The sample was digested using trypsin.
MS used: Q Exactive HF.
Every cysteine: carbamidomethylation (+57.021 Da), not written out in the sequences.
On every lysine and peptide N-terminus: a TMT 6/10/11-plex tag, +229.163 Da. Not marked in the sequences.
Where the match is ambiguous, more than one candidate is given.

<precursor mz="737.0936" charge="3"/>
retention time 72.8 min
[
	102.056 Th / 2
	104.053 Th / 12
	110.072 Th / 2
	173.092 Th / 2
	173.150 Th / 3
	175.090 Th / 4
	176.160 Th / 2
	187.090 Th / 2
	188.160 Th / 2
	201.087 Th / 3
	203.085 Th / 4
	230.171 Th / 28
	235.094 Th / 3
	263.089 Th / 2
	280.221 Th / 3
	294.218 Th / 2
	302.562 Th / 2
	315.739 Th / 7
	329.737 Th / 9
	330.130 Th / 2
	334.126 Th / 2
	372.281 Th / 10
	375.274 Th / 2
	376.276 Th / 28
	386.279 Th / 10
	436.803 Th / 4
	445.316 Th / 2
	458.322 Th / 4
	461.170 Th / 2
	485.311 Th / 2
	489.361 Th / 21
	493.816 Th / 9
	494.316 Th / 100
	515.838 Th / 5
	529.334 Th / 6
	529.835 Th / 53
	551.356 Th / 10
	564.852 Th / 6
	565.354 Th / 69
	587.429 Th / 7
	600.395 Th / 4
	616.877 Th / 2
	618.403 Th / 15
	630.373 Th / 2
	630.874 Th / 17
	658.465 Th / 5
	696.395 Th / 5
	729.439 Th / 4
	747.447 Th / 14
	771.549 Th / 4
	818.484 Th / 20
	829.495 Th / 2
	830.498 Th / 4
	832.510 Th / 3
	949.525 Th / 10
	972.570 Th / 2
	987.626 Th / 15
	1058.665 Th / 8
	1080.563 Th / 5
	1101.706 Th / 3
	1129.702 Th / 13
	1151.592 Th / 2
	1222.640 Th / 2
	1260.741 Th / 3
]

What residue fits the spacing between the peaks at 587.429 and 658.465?
It works out to 71.036, which fits alanine (A) (residue mass 71.037).

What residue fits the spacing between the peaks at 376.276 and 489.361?
Measured gap 113.085 versus residue mass 113.084: a match to leucine or isoleucine (L/I).

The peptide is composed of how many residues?
Peptide length = 14 residues.

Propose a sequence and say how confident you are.
KAITDAAMMAEELK
Probability: 99%
Lower-ranked matches: none

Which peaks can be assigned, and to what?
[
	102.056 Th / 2 imm E
	104.053 Th / 12 imm M
	110.072 Th / 2 none
	173.092 Th / 2 AE-CO internal
	173.150 Th / 3 none
	175.090 Th / 4 AM-CO internal
	176.160 Th / 2 none
	187.090 Th / 2 none
	188.160 Th / 2 none
	201.087 Th / 3 AE internal
	203.085 Th / 4 AM internal
	230.171 Th / 28 intact tag
	235.094 Th / 3 MM-CO internal
	263.089 Th / 2 MM internal
	280.221 Th / 3 none
	294.218 Th / 2 b1(2+)
	302.562 Th / 2 none
	315.739 Th / 7 none
	329.737 Th / 9 b2(2+)
	330.130 Th / 2 AEE internal
	334.126 Th / 2 AMM internal
	372.281 Th / 10 none
	375.274 Th / 2 none
	376.276 Th / 28 y1
	386.279 Th / 10 b3(2+)
	436.803 Th / 4 b4(2+)
	445.316 Th / 2 none
	458.322 Th / 4 none
	461.170 Th / 2 MAEE internal
	485.311 Th / 2 b5-H2O(2+)
	489.361 Th / 21 y2
	493.816 Th / 9 none
	494.316 Th / 100 b5(2+)
	515.838 Th / 5 none
	529.334 Th / 6 none
	529.835 Th / 53 b6(2+)
	551.356 Th / 10 none
	564.852 Th / 6 none
	565.354 Th / 69 b7(2+)
	587.429 Th / 7 b1
	600.395 Th / 4 y3-H2O
	616.877 Th / 2 none
	618.403 Th / 15 y3
	630.373 Th / 2 none
	630.874 Th / 17 b8(2+)
	658.465 Th / 5 b2
	696.395 Th / 5 b9(2+)
	729.439 Th / 4 y4-H2O
	747.447 Th / 14 y4
	771.549 Th / 4 b3
	818.484 Th / 20 y5
	829.495 Th / 2 none
	830.498 Th / 4 none
	832.510 Th / 3 none
	949.525 Th / 10 y6
	972.570 Th / 2 none
	987.626 Th / 15 b5
	1058.665 Th / 8 b6
	1080.563 Th / 5 y7
	1101.706 Th / 3 a7
	1129.702 Th / 13 b7
	1151.592 Th / 2 y8
	1222.640 Th / 2 y9
	1260.741 Th / 3 b8
]

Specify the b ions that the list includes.
b1, b2, b3, b4, b5, b6, b7, b8 and b9.

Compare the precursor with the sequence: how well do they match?
The error is +5.6 ppm, given a calculated m/z of 737.0895.